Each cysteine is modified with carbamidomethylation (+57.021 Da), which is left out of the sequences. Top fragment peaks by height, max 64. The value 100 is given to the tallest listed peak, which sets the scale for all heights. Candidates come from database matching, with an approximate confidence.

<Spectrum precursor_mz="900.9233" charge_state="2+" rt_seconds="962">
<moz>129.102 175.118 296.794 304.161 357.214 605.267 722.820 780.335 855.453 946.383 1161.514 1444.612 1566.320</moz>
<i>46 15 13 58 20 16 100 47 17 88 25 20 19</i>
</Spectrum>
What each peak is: 722.820 [y12++]; 946.383 [y7]; 304.161 [y2]; 780.335 [y13++]; 1161.514 [y9]; 357.214 [b3]; 855.453 [b8]; 605.267 [y4]; 175.118 [y1]
Matches:
#1 IKDPDASKPEDWDER [very high, 99%]
Chemical formula: C77H117N21O29 | Calculated monoisotopic mass: 1799.8326 Da | Intensity explained: 80% | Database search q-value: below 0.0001 | Observed mass: 1799.832 Da | Residues the ladder does not order: I1-K2, P4-A6, S7-K8, P9-D11, W12-D13

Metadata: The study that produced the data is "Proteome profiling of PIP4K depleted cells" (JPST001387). Organism of origin: Homo sapiens. Sample details: strain: U2OS; material: cells. Digested with trypsin. Acquisition instrument: Q Exactive.